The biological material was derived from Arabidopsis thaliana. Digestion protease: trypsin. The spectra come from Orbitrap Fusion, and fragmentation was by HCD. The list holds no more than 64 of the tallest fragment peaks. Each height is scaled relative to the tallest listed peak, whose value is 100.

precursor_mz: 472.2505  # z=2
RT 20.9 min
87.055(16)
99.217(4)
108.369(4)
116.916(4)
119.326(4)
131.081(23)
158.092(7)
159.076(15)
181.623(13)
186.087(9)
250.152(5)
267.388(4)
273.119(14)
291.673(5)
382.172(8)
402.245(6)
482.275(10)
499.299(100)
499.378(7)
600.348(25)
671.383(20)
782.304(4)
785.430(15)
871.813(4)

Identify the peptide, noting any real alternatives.
SANATPGLGR (near certain)

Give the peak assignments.
Imm-N = 87.055, a2+ = 131.081, y1-NH3+ = 158.092, b2+ = 159.076, int(AN) = 186.087, y5++ = 250.152, b3+ = 273.119, y6-H2O++ = 291.673, y4+ = 402.245, y5-NH3+ = 482.275, y5+ = 499.299, y6+ = 600.348, y7+ = 671.383, y8+ = 785.430

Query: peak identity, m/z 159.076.
m/z 159.076 corresponds to b2+, i.e. the first 2 residues (SA), charge 1+.